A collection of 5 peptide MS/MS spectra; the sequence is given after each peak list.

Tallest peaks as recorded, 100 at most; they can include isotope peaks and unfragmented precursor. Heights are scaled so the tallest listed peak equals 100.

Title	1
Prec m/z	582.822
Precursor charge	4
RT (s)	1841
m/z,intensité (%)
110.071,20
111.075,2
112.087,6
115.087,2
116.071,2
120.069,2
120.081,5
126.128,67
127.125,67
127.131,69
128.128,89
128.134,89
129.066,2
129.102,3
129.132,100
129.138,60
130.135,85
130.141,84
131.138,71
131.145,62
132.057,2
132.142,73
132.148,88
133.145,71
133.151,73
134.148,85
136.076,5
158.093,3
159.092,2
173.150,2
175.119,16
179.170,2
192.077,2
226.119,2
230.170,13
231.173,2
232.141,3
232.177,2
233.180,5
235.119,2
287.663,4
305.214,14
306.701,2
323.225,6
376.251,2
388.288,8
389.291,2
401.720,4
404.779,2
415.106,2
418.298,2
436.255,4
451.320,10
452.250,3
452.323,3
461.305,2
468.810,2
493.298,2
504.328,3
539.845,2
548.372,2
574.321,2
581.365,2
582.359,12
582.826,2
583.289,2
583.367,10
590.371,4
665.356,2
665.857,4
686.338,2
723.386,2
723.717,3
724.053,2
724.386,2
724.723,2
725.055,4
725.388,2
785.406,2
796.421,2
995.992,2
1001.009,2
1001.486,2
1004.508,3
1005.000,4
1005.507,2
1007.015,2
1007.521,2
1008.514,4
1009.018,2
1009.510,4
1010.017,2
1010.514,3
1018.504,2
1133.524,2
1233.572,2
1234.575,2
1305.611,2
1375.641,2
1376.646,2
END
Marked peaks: 112.087 [R-NH3 immonium], 126.128 [reporter ion], 127.125 [reporter ion], 127.131 [reporter ion], 128.128 [reporter ion], 128.134 [reporter ion], 129.132 [reporter ion], 129.138 [reporter ion], 130.135 [reporter ion], 130.141 [reporter ion], 131.138 [reporter ion], 131.145 [reporter ion], 132.142 [reporter ion], 132.148 [reporter ion], 133.145 [reporter ion], 133.151 [reporter ion], 134.148 [reporter ion], 158.093 [y1-NH3], 159.092 [W immonium], 175.119 [y1], 232.141 [y2], 287.663 [y4 2+], 305.214 [whole tag], 376.251 [b1], 401.720 [y6 2+], 404.779 [b2 2+], 468.810 [b3 2+], 504.328 [b4 2+], 539.845 [b5 2+], 574.321 [y4], 582.826 [parent 4+], 590.371 [b6 2+], 686.338 [y5-NH3], 785.406 [y6-NH3], 1001.486 [y8-NH3], 1018.504 [y8], 1233.572 [y10-NH3], 1234.575 [y10-NH3 M+1], 1375.641 [y12-NH3], 1376.646 [y12-NH3 M+1]
Peptide: [+304.2071]-AK[+304.2071]QAATMSEVEWRGR
Estimated confidence: high, 99%
Order taken from the database: S8-E9, V10-E11, W12-R13

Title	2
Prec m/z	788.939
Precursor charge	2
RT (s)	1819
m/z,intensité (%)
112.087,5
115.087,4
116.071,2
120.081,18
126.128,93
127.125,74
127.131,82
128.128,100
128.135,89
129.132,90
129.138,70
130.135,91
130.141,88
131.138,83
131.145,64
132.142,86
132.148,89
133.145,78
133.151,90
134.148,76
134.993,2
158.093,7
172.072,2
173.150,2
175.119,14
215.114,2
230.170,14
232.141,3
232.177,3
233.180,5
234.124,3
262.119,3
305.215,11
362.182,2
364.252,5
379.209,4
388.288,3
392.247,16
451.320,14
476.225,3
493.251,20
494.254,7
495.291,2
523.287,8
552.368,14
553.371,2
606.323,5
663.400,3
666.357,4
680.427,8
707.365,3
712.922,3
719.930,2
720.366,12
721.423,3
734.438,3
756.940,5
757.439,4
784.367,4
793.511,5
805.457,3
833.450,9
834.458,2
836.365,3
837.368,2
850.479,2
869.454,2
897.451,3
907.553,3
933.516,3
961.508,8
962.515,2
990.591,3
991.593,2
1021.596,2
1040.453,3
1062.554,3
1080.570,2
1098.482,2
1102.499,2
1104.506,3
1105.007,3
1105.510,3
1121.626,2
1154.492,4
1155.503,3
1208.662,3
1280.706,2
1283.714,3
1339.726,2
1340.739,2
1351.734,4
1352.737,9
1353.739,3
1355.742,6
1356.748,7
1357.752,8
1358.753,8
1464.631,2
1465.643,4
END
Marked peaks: 126.128 [reporter ion], 127.125 [reporter ion], 127.131 [reporter ion], 128.128 [reporter ion], 128.135 [reporter ion], 129.132 [reporter ion], 129.138 [reporter ion], 130.135 [reporter ion], 130.141 [reporter ion], 131.138 [reporter ion], 131.145 [reporter ion], 132.142 [reporter ion], 132.148 [reporter ion], 133.145 [reporter ion], 133.151 [reporter ion], 134.148 [reporter ion], 305.215 [whole tag], 364.252 [a1], 392.247 [b1], 451.320 [y1], 495.291 [a2], 523.287 [b2], 552.368 [y2], 553.371 [y2 M+1], 606.323 [b3-CH4SO], 663.400 [y3-NH3], 680.427 [y3], 720.366 [b4-CH4SO], 756.940 [parent-CH4SO 2+], 757.439 [parent-CH4SO 2+ M+1], 784.367 [b4], 793.511 [y4], 833.450 [b5-CH4SO], 834.458 [b5-CH4SO M+1], 869.454 [a5], 897.451 [b5], 907.553 [y5], 961.508 [b6-CH4SO], 962.515 [b6-CH4SO M+1], 990.591 [y6-CH4SO], 991.593 [y6-CH4SO M+1], 1062.554 [b7-CH4SO], 1121.626 [y7-CH4SO]
Peptide: [+304.2071]-SMM[+15.9949]NLQTK[+304.2071]
Estimated confidence: high, 99%
Order taken from the database: none

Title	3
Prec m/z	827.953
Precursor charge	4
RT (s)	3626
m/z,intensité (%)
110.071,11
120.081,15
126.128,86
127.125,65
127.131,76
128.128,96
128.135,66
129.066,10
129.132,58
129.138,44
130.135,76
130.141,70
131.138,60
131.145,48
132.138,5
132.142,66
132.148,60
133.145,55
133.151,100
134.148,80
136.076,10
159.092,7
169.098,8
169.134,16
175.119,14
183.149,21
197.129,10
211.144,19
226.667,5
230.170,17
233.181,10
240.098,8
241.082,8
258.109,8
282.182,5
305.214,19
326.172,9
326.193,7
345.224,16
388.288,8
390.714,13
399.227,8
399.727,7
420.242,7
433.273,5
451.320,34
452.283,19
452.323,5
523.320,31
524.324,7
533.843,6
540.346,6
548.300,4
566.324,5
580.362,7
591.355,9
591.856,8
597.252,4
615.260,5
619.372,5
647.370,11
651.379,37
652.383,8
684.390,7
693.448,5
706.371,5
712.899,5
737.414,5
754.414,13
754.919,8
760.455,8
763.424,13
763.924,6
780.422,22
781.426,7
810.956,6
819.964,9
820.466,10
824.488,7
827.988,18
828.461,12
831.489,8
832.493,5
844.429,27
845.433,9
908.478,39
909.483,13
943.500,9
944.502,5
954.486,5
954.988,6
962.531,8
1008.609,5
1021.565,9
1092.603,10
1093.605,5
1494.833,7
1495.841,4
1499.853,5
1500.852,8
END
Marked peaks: 120.081 [F immonium], 126.128 [reporter ion], 127.125 [reporter ion], 127.131 [reporter ion], 128.128 [reporter ion], 128.135 [reporter ion], 129.132 [reporter ion], 129.138 [reporter ion], 130.135 [reporter ion], 130.141 [reporter ion], 131.138 [reporter ion], 131.145 [reporter ion], 132.138 [reporter ion], 132.142 [reporter ion], 132.148 [reporter ion], 133.145 [reporter ion], 133.151 [reporter ion], 134.148 [reporter ion], 282.182 [int(IAP)], 305.214 [whole tag], 451.320 [y1], 452.283 [b1], 452.323 [y1 M+1], 523.320 [b2], 524.324 [b2 M+1], 580.362 [y2], 651.379 [b3], 652.383 [b3 M+1], 737.414 [y7 2+], 763.424 [int(ENSK[+304.2071])], 780.422 [b4], 781.426 [b4 M+1], 908.478 [b5], 909.483 [b5 M+1], 954.486 [y11 2+], 954.988 [y11 2+ M+1], 1021.565 [b6], 1092.603 [b7], 1093.605 [b7 M+1]
Peptide: [+304.2071]-FAQEQIAPLVSTMDENSK[+304.2071]MEK[+304.2071]
Estimated confidence: high, 99%
Order taken from the database: P8-V10, S11-D14, E15-M19

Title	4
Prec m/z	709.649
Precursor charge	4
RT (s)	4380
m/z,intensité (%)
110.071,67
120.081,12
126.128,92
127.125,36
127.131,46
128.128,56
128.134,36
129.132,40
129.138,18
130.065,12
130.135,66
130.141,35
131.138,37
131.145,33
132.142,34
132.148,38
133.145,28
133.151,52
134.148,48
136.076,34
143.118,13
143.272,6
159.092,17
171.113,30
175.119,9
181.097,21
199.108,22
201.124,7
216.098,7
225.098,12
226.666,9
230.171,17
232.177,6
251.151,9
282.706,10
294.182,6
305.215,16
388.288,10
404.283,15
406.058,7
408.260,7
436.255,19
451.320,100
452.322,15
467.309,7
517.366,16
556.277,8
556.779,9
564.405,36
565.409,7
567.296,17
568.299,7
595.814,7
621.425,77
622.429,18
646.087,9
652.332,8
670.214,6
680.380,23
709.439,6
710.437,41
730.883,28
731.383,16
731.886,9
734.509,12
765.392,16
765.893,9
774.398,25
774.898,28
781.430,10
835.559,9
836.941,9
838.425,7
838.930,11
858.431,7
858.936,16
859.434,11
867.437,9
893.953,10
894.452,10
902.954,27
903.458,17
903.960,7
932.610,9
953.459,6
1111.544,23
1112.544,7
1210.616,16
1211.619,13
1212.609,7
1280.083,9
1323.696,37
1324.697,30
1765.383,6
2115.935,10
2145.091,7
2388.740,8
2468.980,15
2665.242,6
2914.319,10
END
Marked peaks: 110.071 [H immonium], 126.128 [reporter ion], 127.125 [reporter ion], 127.131 [reporter ion], 128.128 [reporter ion], 128.134 [reporter ion], 129.132 [reporter ion], 129.138 [reporter ion], 130.135 [reporter ion], 130.141 [reporter ion], 131.138 [reporter ion], 131.145 [reporter ion], 132.142 [reporter ion], 132.148 [reporter ion], 133.145 [reporter ion], 133.151 [reporter ion], 134.148 [reporter ion], 143.118 [int(AV-CO)], 159.092 [W immonium], 171.113 [int(AV)], 181.097 [int(PT-H2O)], 199.108 [int(PT)], 216.098 [int(SQ)], 225.098 [int(HS)], 251.151 [int(LH)], 282.706 [y2 2+], 305.215 [whole tag], 408.260 [a1], 436.255 [b1], 451.320 [y1], 452.322 [y1 M+1], 564.405 [y2], 565.409 [y2 M+1], 567.296 [b2], 568.299 [b2 M+1], 621.425 [y3], 622.429 [y3 M+1], 680.380 [b3], 730.883 [b10 2+], 731.383 [b10 2+ M+1], 731.886 [b10 2+ M+2], 734.509 [y4], 765.392 [b11-H2O 2+], 765.893 [b11-H2O 2+ M+1], 774.398 [b11 2+], 774.898 [b11 2+ M+1], 781.430 [b4], 835.559 [y5], 858.431 [b12-H2O 2+], 867.437 [b12 2+], 893.953 [b13-H2O 2+], 894.452 [b13-H2O 2+ M+1], 902.954 [b13 2+], 903.458 [b13 2+ M+1], 903.960 [b13 2+ M+2], 932.610 [y6], 1111.544 [b7], 1112.544 [b7 M+1], 1210.616 [b8], 1211.619 [b8 M+1], 1323.696 [b9], 1324.697 [b9 M+1]
Peptide: [+304.2071]-MMITSQDVLHSWAVPTLGLK[+304.2071]
Estimated confidence: high, 99%
Order taken from the database: S5-D7

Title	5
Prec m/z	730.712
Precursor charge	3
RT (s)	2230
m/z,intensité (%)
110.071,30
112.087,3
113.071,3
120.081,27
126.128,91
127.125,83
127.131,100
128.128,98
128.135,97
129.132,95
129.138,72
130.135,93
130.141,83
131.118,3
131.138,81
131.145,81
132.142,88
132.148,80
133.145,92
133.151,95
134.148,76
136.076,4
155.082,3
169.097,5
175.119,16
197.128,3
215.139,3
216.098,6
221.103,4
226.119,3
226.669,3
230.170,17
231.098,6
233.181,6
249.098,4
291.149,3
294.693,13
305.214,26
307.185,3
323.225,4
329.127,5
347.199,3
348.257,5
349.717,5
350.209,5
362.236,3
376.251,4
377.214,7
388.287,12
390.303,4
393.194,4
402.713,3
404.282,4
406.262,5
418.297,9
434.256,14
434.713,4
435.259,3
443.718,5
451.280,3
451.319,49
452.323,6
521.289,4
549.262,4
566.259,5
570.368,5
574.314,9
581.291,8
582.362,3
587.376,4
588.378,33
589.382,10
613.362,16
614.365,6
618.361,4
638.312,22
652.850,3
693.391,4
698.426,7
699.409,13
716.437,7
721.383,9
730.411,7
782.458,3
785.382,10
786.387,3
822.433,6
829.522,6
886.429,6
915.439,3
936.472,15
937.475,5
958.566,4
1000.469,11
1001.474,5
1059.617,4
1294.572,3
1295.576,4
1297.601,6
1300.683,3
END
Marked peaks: 110.071 [H immonium], 120.081 [F immonium], 126.128 [reporter ion], 127.125 [reporter ion], 127.131 [reporter ion], 128.128 [reporter ion], 128.135 [reporter ion], 129.132 [reporter ion], 129.138 [reporter ion], 130.135 [reporter ion], 130.141 [reporter ion], 131.138 [reporter ion], 131.145 [reporter ion], 132.142 [reporter ion], 132.148 [reporter ion], 133.145 [reporter ion], 133.151 [reporter ion], 134.148 [reporter ion], 216.098 [int(TN)], 231.098 [int(TE)], 294.693 [y2 2+], 305.214 [whole tag], 350.209 [y3-NH3 2+], 406.262 [a1], 434.256 [b1], 435.259 [b1 M+1], 451.319 [y1], 452.323 [y1 M+1], 570.368 [y2-H2O], 574.314 [b3-CH4SO], 581.291 [b2], 588.378 [y2], 589.382 [y2 M+1], 638.312 [b3], 652.850 [y8 2+], 698.426 [y3-H2O], 699.409 [y3-NH3], 716.437 [y3], 721.383 [b4-CH4SO], 785.382 [b4], 786.387 [b4 M+1], 822.433 [b5-CH4SO], 829.522 [y4], 886.429 [b5], 936.472 [b6-CH4SO], 937.475 [b6-CH4SO M+1], 958.566 [y5], 1000.469 [b6], 1001.474 [b6 M+1], 1059.617 [y6], 1297.601 [b9-CH4SO]
Peptide: [+304.2071]-EM[+15.9949]GFTNMTEIQHK[+304.2071]
Estimated confidence: high, 99%
Order taken from the database: none

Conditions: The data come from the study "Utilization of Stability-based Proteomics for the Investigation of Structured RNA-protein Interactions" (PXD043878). Organism: Homo sapiens. Cleavage enzyme: trypsin. Run on Orbitrap Exploris 480, fragmented with HCD.